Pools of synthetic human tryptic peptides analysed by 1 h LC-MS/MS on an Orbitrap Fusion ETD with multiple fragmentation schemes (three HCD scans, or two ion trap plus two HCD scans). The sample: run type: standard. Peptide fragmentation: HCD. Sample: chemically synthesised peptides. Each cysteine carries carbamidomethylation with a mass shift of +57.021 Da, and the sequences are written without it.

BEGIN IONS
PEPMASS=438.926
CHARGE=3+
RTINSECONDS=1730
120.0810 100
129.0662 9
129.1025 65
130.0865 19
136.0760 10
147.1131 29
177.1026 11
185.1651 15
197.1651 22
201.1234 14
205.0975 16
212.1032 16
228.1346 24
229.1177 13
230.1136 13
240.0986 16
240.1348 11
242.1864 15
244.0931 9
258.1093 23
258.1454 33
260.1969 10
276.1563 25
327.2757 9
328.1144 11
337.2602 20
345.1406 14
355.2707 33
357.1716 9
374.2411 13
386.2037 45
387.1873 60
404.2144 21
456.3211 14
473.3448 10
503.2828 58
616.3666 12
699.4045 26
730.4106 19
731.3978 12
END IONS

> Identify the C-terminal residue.
That is lysine (K).

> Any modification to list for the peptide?
No modifications to list.

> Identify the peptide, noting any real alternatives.
KLITQDLVQEK - very strong, 99%

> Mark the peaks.
129.1025 = y1-H2O, 130.0865 = y1-NH3, 147.1131 = y1, 201.1234 = internal DL-CO, 212.1032 = internal TQ-H2O, 228.1346 = internal VQ, 229.1177 = internal DL, 230.1136 = internal TQ, 240.0986 = internal QE-H2O, 242.1864 = b2, 244.0931 = internal QD, 258.1093 = internal QE, 258.1454 = y2-H2O, 276.1563 = y2, 327.2757 = a3, 337.2602 = b3-H2O, 345.1406 = internal TQD, 355.2707 = b3, 386.2037 = y3-H2O, 387.1873 = y3-NH3, 404.2144 = y3, 456.3211 = b4, 503.2828 = y4, 616.3666 = y5, 699.4045 = b6, 731.3978 = y6

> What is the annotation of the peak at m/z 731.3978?
m/z 731.3978 is y6: the last 6 residues (DLVQEK), charge 1+.

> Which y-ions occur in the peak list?
y1, y2, y3, y4, y5 and y6.

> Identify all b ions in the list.
b2, b3, b4 and b6.